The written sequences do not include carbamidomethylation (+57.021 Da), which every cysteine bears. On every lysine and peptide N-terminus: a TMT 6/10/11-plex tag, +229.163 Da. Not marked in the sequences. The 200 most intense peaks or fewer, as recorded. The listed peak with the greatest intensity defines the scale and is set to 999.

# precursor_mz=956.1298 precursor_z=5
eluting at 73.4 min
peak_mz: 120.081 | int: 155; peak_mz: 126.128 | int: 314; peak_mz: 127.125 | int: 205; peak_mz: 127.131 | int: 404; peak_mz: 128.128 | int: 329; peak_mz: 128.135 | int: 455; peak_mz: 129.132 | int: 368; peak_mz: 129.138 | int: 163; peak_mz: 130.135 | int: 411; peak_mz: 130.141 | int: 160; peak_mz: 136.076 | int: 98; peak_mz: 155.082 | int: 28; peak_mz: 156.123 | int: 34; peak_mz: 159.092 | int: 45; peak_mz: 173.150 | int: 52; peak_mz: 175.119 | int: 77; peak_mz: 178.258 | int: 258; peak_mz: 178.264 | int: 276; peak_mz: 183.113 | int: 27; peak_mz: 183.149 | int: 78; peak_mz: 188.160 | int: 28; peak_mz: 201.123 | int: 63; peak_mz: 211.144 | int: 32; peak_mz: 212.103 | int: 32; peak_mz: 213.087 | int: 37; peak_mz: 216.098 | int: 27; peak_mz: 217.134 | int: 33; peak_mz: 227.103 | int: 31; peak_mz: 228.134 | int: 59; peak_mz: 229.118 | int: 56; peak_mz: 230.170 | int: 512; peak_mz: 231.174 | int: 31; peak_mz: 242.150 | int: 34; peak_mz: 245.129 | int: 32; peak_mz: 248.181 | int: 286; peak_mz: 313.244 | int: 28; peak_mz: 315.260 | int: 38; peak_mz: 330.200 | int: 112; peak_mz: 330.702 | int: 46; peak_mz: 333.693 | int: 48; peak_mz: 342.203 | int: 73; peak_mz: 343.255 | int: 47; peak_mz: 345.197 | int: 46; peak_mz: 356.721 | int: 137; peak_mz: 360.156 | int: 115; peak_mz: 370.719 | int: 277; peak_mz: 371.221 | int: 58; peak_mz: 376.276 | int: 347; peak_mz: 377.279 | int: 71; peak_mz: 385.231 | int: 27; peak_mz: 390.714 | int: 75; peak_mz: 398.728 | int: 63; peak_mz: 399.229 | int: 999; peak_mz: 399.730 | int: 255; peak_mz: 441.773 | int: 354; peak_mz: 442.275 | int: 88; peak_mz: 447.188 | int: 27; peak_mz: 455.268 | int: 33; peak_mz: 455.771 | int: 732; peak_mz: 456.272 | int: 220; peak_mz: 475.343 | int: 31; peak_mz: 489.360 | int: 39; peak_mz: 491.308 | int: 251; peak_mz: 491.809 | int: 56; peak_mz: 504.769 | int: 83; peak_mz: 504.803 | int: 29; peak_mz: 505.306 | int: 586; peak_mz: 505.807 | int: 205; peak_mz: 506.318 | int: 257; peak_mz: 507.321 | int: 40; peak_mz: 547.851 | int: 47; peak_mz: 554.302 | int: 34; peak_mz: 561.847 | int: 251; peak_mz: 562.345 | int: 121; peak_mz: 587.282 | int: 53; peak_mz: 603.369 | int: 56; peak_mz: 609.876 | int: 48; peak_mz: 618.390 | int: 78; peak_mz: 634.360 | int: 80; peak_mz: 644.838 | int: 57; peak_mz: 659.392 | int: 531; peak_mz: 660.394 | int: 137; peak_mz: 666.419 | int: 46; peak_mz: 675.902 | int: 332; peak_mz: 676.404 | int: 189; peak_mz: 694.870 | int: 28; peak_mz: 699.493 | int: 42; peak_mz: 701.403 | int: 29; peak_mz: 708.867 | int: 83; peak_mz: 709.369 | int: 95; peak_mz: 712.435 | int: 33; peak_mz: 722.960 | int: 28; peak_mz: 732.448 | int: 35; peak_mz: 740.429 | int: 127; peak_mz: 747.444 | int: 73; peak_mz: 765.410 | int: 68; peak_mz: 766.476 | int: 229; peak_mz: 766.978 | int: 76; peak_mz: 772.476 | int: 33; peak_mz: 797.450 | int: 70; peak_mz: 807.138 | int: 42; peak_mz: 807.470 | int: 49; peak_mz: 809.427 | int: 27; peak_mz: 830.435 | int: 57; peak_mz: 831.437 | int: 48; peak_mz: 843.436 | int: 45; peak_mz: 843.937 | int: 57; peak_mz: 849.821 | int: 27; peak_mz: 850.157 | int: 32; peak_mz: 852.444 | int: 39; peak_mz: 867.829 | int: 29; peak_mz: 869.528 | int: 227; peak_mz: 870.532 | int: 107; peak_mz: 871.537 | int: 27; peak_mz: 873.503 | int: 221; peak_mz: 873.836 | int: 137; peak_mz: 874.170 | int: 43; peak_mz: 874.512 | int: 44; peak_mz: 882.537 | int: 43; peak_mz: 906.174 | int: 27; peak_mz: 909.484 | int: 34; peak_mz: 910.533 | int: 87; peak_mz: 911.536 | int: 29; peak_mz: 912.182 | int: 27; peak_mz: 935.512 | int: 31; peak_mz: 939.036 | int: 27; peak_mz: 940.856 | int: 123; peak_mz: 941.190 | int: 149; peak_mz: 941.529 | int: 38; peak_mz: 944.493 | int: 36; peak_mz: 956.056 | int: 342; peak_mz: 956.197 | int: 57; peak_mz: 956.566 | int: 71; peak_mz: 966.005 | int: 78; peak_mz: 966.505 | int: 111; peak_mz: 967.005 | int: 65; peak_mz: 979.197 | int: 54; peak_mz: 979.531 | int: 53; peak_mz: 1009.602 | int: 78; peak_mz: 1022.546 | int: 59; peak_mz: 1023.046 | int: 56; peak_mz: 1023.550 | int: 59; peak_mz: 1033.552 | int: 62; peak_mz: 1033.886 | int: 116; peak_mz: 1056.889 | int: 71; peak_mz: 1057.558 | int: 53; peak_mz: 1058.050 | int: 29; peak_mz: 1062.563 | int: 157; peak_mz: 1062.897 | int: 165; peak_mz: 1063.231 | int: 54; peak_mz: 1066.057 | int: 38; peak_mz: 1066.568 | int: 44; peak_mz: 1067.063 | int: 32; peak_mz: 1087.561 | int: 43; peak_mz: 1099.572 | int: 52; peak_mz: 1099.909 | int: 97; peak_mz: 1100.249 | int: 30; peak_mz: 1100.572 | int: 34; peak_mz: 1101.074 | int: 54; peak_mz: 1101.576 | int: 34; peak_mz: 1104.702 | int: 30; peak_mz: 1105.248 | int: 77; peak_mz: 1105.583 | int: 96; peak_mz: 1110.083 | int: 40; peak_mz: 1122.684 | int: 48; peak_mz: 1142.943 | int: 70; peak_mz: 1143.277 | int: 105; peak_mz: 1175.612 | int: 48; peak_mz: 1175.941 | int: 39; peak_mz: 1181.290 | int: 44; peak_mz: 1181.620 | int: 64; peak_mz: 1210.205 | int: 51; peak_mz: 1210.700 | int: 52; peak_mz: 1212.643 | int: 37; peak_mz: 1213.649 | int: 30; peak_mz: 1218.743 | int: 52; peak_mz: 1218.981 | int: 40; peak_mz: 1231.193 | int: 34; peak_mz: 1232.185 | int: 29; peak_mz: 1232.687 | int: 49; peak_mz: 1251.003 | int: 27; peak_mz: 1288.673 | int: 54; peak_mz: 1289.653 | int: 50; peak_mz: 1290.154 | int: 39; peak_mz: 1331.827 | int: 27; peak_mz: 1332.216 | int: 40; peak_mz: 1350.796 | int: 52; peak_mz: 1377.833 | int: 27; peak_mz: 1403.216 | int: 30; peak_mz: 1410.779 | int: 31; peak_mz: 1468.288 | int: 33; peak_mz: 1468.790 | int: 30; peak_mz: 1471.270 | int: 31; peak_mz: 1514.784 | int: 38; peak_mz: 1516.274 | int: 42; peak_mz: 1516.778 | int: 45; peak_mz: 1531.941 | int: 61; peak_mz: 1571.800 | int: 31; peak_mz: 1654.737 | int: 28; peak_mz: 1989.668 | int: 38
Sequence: IYPHGLVLLDLQSYDSDAQGKQETDSLLNKIEEK
Probability: 99%
Other contenders: none
Modified residues: only the fixed ones
Monoisotopic mass: 4775.6045 Da
Precursor error: +1.7 ppm
Explained intensity: 63%
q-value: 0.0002
Precursor neutral mass: 4775.613 Da
Order not shown by the fragments: G20-Q22, E23-D25
Labelled peaks:
126.128: tag reporter
127.125: tag reporter
127.131: tag reporter
128.128: tag reporter
128.135: tag reporter
129.132: tag reporter
129.138: tag reporter
130.135: tag reporter
130.141: tag reporter
136.076: immonium Y
183.113: int. SL-H2O
201.123: int. SL
216.098: int. QS
228.134: int. LN
229.118: int. LD
230.170: tag ion
231.174: tag ion+i
242.150: int. LQ
315.260: a1
342.203: int. LLD
343.255: b1
370.719: b4²⁺
371.221: b4²⁺+i
376.276: y1
377.279: y1+i
399.229: b5²⁺
399.730: b5²⁺+i
455.771: b6²⁺
456.272: b6²⁺+i
505.306: b7²⁺
505.807: b7²⁺+i
506.318: b2
507.321: b2+i
561.847: b8²⁺
562.345: b8²⁺+i
603.369: b3
609.876: y6²⁺
618.390: b9²⁺
634.360: y3
666.419: y7²⁺
675.902: b10²⁺
676.404: b10²⁺+i
712.435: a4
722.960: y8²⁺
732.448: b11²⁺
740.429: b4
747.444: y4
766.476: y9²⁺
766.978: y9²⁺+i
797.450: b5
807.138: y15³⁺
807.470: y15³⁺+i
849.821: y16³⁺
850.157: y16³⁺+i
873.503: y17³⁺
873.836: y17³⁺+i
874.170: y17³⁺+2i
874.512: y17³⁺+3i
882.537: a6
910.533: b6
911.536: b6+i
939.036: y12²⁺
940.856: y19³⁺
941.190: y19³⁺+i
941.529: y19³⁺+2i
979.197: y20³⁺
979.531: y20³⁺+i
1009.602: b7
1022.546: b16²⁺
1023.046: b16²⁺+i
1023.550: b16²⁺+2i
1033.552: y21³⁺
1033.886: y21³⁺+i
1062.563: y22³⁺
1062.897: y22³⁺+i
1063.231: y22³⁺+2i
1104.702: y5
1105.248: y23³⁺
1105.583: y23³⁺+i
1122.684: b8
1142.943: y24³⁺
1143.277: y24³⁺+i
1181.290: y25³⁺
1181.620: y25³⁺+i
1210.205: y15²⁺
1210.700: y15²⁺+i
1218.743: y6
1218.981: y26³⁺
1331.827: y7
1350.796: b10
1410.779: y19²⁺
1468.288: y20²⁺
1468.790: y20²⁺+i
1531.941: y9
Probably mixed in: RLETEASSGQQLSSLNLSSPFDLNFPLPGEK, charge 4, m/z 955.76; its peaks: y4 659.392, y5 772.476, y6 869.528, b10 1288.673

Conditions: The biological source of the sample is Cricetulus griseus. Experimental condition: tmt channels: CHO-K1-IgG cells, CHL-YN-IgG cells, lung tissue (triplicates); fraction: 12. Enzyme used for proteolysis: trypsin. Fragmentation by HCD; spectra measured on Orbitrap Fusion Lumos.